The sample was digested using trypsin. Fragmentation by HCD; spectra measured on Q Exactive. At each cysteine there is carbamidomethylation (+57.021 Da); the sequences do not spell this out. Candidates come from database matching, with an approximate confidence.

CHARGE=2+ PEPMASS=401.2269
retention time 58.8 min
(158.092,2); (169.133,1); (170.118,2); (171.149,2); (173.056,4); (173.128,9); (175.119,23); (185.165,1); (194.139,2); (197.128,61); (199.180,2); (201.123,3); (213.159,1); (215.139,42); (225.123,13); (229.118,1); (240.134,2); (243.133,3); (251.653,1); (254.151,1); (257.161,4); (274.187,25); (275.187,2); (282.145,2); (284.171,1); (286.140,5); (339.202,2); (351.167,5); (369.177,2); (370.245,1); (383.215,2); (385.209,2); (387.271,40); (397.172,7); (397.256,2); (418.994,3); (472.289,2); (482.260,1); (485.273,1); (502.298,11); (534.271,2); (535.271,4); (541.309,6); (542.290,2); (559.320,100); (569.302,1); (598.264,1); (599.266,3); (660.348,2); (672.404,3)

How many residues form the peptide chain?
7 residues long.

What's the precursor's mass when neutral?
Taking the proton mass 1.00728 off the m/z and then multiplying by 2 gives 800.439 Da.

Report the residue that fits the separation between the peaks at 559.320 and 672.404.
Here the gap is 113.084, a match for leucine or isoleucine (L/I) with its residue mass of 113.084.

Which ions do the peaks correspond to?
| m/z | ion |
|---|---|
| 158.092 | y1-17 |
| 173.056 | internal GD |
| 175.119 | y1 |
| 185.165 | internal IV-28 |
| 201.123 | internal DI-28 |
| 213.159 | internal IV |
| 215.139 | a2 |
| 225.123 | b2-18 |
| 229.118 | internal DI |
| 243.133 | b2 |
| 251.653 | y4^2 |
| 257.161 | y2-17 |
| 274.187 | y2 |
| 282.145 | b3-18 |
| 286.140 | internal IGD |
| 370.245 | y3-17 |
| 385.209 | internal GDIV |
| 387.271 | y3 |
| 397.172 | b4-18 |
| 485.273 | y4-17 |
| 502.298 | y4 |
| 541.309 | y5-18 |
| 542.290 | y5-17 |
| 559.320 | y5 |
| 672.404 | y6 |

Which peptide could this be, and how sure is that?
EIGDIVR [firm, 99%]

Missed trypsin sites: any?
No missed sites.